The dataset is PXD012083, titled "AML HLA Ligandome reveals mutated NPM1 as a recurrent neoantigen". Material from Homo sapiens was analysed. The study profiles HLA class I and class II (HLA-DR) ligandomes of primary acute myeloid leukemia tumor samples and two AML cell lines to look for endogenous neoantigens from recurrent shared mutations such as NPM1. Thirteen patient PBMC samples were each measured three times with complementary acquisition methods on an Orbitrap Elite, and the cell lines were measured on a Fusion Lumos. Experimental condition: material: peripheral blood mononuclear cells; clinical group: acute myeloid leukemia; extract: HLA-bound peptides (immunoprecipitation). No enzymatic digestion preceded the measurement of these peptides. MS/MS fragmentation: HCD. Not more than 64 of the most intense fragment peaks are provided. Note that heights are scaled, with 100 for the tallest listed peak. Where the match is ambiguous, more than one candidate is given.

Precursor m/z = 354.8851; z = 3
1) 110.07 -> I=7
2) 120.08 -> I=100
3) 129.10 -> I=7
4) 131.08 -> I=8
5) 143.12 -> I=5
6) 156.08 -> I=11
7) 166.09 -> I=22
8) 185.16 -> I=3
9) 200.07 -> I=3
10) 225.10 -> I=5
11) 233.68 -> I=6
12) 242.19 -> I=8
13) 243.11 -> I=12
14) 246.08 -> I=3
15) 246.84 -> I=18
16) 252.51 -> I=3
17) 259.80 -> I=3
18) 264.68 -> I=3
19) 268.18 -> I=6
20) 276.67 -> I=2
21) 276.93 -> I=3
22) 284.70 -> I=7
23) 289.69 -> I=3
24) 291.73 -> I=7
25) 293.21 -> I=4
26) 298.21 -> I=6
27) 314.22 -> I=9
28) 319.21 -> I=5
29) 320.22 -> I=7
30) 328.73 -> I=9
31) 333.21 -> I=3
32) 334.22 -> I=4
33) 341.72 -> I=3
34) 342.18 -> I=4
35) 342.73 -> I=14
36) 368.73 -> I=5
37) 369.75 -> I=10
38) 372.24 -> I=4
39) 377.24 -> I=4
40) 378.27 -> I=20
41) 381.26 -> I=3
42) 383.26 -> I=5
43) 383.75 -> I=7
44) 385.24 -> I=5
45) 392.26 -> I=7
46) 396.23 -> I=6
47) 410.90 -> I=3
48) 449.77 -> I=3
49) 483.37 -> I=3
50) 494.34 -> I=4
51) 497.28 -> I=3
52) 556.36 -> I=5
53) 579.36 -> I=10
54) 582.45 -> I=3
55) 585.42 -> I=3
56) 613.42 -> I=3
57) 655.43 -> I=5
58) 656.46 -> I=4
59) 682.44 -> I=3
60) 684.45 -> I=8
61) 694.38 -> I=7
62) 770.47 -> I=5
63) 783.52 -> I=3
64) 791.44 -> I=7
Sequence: KSRKLAVNF
Match confidence: near certain
Mods: none; Theoretical neutral mass: 1061.6346 Da; Precursor error: -1.0 ppm; Share of listed intensity explained: 39%; Bond coverage: 5 of 8; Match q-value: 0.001; From protein: 5'-3' exoribonuclease 1 (XRN1, Q8IZH2); Residues: 1691-1699; Taxon: Homo sapiens
Fragment annotation:
1) 110.07 -> I=7 n/a
2) 120.08 -> I=100 imm. F
3) 129.10 -> I=7 n/a
4) 131.08 -> I=8 n/a
5) 143.12 -> I=5 n/a
6) 156.08 -> I=11 n/a
7) 166.09 -> I=22 y1
8) 185.16 -> I=3 n/a
9) 200.07 -> I=3 n/a
10) 225.10 -> I=5 n/a
11) 233.68 -> I=6 n/a
12) 242.19 -> I=8 n/a
13) 243.11 -> I=12 n/a
14) 246.08 -> I=3 n/a
15) 246.84 -> I=18 n/a
16) 252.51 -> I=3 n/a
17) 259.80 -> I=3 n/a
18) 264.68 -> I=3 n/a
19) 268.18 -> I=6 n/a
20) 276.67 -> I=2 n/a
21) 276.93 -> I=3 n/a
22) 284.70 -> I=7 n/a
23) 289.69 -> I=3 n/a
24) 291.73 -> I=7 n/a
25) 293.21 -> I=4 n/a
26) 298.21 -> I=6 b5-H2O²⁺
27) 314.22 -> I=9 n/a
28) 319.21 -> I=5 n/a
29) 320.22 -> I=7 n/a
30) 328.73 -> I=9 n/a
31) 333.21 -> I=3 n/a
32) 334.22 -> I=4 b6-NH3²⁺
33) 341.72 -> I=3 n/a
34) 342.18 -> I=4 n/a
35) 342.73 -> I=14 b6²⁺
36) 368.73 -> I=5 n/a
37) 369.75 -> I=10 n/a
38) 372.24 -> I=4 b3
39) 377.24 -> I=4 n/a
40) 378.27 -> I=20 n/a
41) 381.26 -> I=3 n/a
42) 383.26 -> I=5 b7-H2O²⁺
43) 383.75 -> I=7 b7-NH3²⁺
44) 385.24 -> I=5 n/a
45) 392.26 -> I=7 b7²⁺
46) 396.23 -> I=6 n/a
47) 410.90 -> I=3 n/a
48) 449.77 -> I=3 n/a
49) 483.37 -> I=3 n/a
50) 494.34 -> I=4 n/a
51) 497.28 -> I=3 n/a
52) 556.36 -> I=5 n/a
53) 579.36 -> I=10 n/a
54) 582.45 -> I=3 n/a
55) 585.42 -> I=3 a5
56) 613.42 -> I=3 b5
57) 655.43 -> I=5 n/a
58) 656.46 -> I=4 a6
59) 682.44 -> I=3 n/a
60) 684.45 -> I=8 b6
61) 694.38 -> I=7 n/a
62) 770.47 -> I=5 n/a
63) 783.52 -> I=3 b7
64) 791.44 -> I=7 n/a